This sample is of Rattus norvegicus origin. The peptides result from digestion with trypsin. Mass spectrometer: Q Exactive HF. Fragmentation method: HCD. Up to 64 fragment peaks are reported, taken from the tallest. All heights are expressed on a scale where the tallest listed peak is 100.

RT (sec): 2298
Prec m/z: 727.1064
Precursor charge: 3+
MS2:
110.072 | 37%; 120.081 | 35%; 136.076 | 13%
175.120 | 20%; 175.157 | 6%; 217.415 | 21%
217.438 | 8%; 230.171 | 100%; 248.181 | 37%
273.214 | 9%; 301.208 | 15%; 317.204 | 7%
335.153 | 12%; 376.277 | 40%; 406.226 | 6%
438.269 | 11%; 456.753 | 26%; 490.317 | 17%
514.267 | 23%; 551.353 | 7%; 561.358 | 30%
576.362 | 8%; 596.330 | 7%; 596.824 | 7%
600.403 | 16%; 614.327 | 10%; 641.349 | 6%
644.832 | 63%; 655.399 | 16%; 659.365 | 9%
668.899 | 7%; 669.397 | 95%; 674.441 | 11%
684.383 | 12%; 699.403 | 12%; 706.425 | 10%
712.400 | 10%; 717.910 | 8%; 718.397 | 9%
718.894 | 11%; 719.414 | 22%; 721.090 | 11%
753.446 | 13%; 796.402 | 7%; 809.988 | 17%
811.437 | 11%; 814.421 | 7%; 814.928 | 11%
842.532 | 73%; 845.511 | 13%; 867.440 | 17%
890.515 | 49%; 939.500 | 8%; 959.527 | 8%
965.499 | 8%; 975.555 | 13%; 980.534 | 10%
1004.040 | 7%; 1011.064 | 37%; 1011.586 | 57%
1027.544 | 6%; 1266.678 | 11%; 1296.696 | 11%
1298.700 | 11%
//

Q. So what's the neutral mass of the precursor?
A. Neutral mass = 3 × (m/z − 1.00728) = 2178.297 Da.

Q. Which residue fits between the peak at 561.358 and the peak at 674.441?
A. The separation is 113.083, consistent with leucine or isoleucine (L/I) at residue mass 113.084.

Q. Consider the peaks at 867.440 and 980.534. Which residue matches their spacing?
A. The gap is 113.094, which matches leucine or isoleucine (L/I), residue mass 113.084.

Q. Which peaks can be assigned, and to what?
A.
ion	m/z
y(1) +K[TMT6plex]	376.28
y(3) +GG	490.32
y(4) +A	561.36
y(5) +I	674.44
y(7) +PA	842.53
y(8)²⁺ +K[TMT6plex]	600.40
b(1) +[TMT6plex]-S	317.20
b(6)	796.40
b(7) +A	867.44
b(8) +I	980.53
b(9)²⁺ +K[TMT6plex]	669.40
b(10)²⁺ +P	717.91
b(11)²⁺ +A	753.45
b(12)²⁺ +I	809.99
b(13)²⁺ +A	845.51
prec-H2O³⁺	721.09
imm. F	120.08
intact tag	230.17

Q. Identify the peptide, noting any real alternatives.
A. [TMT6plex]-SSTSGFAIK[TMT6plex]PAIAGGK[TMT6plex]
Confidence in the match: very strong, 99%
Close rivals: none close

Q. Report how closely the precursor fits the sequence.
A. The m/z should be 727.1066 in theory, so the error is -0.3 ppm.

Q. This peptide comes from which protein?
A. Zinc finger CCCH-type antiviral protein 1 (Zc3hav1, Q8K3Y6), residues 482 to 497.